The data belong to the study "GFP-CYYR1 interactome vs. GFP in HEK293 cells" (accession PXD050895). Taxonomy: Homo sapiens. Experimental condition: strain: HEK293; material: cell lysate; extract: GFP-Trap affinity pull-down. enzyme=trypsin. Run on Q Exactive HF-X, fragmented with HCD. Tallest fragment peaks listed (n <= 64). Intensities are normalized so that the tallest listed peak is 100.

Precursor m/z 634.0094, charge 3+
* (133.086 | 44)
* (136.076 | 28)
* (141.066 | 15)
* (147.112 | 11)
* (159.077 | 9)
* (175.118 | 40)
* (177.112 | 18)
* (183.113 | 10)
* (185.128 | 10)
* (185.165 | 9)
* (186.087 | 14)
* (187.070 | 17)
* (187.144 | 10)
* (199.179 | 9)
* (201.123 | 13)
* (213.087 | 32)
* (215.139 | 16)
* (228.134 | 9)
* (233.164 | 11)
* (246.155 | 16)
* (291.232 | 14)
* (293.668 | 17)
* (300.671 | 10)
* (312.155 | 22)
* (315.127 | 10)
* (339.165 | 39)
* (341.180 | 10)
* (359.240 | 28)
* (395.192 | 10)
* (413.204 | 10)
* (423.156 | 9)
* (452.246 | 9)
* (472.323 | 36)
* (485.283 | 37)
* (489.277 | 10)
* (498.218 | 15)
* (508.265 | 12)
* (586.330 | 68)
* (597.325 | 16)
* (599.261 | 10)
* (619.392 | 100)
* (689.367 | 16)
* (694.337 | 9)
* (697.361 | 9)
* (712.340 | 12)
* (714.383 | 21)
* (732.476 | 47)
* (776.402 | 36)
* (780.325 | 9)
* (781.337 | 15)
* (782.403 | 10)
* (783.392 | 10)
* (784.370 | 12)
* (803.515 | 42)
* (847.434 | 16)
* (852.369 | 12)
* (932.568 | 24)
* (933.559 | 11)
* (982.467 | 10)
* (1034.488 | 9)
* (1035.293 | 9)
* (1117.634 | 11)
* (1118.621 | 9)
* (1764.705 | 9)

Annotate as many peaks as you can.
mz,ion
159.077,a2
175.118,y1
183.113,int(VT-H2O)
185.128,int(LA)
186.087,int(GQ)
187.070,b2
187.144,int(TL-CO)
201.123,int(VT)
213.087,int(DP)
215.139,int(TL)
246.155,y2
312.155,int(PDV)
315.127,int(GQE)
359.240,y3
413.204,int(PDVT)
472.323,y4
498.218,b5
586.330,y11-NH3++
597.325,int(PDVTLA)
599.261,b6
619.392,y5
694.337,b7-H2O
712.340,b7
732.476,y6
783.392,b8
803.515,y7
932.568,y8
1117.634,y10

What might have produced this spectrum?
ADPDVTLAGQEAIFILAR [near certain]